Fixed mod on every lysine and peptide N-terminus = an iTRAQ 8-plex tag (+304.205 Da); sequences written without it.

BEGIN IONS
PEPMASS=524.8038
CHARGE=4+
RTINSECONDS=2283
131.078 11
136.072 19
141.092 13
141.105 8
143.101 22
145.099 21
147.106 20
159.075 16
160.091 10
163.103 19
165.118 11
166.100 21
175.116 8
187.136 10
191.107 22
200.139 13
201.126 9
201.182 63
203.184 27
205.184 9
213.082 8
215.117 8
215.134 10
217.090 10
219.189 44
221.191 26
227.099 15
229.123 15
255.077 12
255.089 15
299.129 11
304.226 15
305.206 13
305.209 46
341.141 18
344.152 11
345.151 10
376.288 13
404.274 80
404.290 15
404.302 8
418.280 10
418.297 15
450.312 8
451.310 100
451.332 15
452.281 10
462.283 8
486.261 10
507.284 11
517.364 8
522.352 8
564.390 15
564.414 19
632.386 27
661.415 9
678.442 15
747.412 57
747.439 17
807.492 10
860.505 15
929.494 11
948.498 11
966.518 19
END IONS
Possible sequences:
1. VLDDLSAGTLENIK - very strong, 99%
PTMs: only the fixed ones | Molecular formula: C78[13C]14H158N22[15N]2O30 | Calculated mass: 2095.1986 Da | Error: -6.0 ppm | Share of listed intensity explained: 34% | Backbone bonds with an ion: 9 of 13 | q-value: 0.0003 | Neutral mass: 2095.186 Da | Stretches of unproven order: S6-L10
What each peak is: y1 at 451.310 | y2 at 564.390 | y3 at 678.442 | y4 at 807.492 | b1 at 404.274 | b2 at 517.364 | b3 at 632.386 | b4 at 747.412 | b5 at 860.505 | y3-NH3 at 661.415 | y5-NH3^2+ at 452.281 | a1 at 376.288 | tag ion at 305.209

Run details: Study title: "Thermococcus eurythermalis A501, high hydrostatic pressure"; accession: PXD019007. In terms of species, the sample is from Thermococcus eurythermalis. Cells lysed in urea/thiourea/CHAPS, reduced, alkylated, acetone precipitated, trypsin digested, 8-plex iTRAQ labelled, pooled, SCX fractionated into 20 fractions; nano-LC C18 35 min gradient, TripleTOF 5600 IDA. Sample details: strain: A501; material: cells; medium: Thermococcales rich medium; genome: CP008887-CP008888. The proteins were cleaved with trypsin. Measurements were performed with TripleTOF 5600 as the instrument.